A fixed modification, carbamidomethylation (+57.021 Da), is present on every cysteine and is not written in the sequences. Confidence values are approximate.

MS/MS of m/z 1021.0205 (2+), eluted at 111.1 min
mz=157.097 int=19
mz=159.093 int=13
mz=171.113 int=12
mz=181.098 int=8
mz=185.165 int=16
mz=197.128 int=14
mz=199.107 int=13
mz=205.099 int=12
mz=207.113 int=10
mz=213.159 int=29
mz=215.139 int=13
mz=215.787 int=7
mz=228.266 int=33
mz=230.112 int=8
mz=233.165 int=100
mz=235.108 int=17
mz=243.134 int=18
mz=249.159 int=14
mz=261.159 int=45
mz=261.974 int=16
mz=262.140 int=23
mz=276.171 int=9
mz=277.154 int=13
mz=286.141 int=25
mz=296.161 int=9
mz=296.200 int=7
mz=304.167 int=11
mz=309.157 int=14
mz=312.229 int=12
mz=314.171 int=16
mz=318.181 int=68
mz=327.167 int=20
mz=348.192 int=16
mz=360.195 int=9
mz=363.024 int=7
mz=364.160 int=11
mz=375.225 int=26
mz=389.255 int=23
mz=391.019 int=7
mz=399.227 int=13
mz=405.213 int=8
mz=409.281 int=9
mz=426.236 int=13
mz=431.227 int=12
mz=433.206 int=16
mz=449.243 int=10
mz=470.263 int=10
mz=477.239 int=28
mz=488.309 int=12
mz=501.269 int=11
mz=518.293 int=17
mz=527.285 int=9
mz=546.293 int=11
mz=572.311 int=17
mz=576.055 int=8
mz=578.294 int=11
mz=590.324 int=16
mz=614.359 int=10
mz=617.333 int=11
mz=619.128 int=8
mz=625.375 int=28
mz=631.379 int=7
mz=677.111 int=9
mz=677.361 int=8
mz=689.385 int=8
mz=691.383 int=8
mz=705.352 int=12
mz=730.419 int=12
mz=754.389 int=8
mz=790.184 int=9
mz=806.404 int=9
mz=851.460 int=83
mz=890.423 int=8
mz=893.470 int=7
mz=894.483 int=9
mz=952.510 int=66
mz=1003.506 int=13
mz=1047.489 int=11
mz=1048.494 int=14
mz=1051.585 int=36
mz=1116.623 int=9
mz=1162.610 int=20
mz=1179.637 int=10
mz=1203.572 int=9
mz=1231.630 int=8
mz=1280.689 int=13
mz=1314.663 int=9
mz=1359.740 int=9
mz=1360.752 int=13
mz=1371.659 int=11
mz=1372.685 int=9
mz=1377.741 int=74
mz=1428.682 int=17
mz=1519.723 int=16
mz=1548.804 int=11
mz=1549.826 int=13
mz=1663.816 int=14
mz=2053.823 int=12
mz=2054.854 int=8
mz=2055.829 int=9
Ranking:
- LTYDGNPTQVTPEHIIDK, probability 0.99
Formula: C90H141N23O31 | Error: +4.9 ppm | Bond coverage: 13 of 17 | Specificity: one end was not made by the enzyme | Residues the ladder does not order: L1-T2, G5-N6, P12-E13, D17-K18
Peak labels:
m/z 851.460: y7
m/z 1377.741: y12
m/z 952.510: y8
m/z 1051.585: y9
m/z 625.375: y5
m/z 375.225: y3
m/z 262.140: y2
m/z 327.167: int PTQ
m/z 1162.610: y10-NH3
m/z 590.324: y10++
m/z 309.157: int PTQ-H2O
m/z 1663.816: y15
m/z 197.128: b2-H2O
m/z 426.236: int PTQV
m/z 215.139: b2
m/z 1280.689: y11
m/z 1360.752: y12-H2O isotope
m/z 488.309: y4
m/z 364.160: int PEH
m/z 1548.804: y14
m/z 1179.637: y10
m/z 1359.740: y12-H2O
m/z 527.285: int PTQVT
m/z 360.195: b3-H2O

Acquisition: Sample source (organism): Temnothorax nylanderi. The sample was digested using trypsin. Fragmentation: HCD; instrument: Q Exactive HF.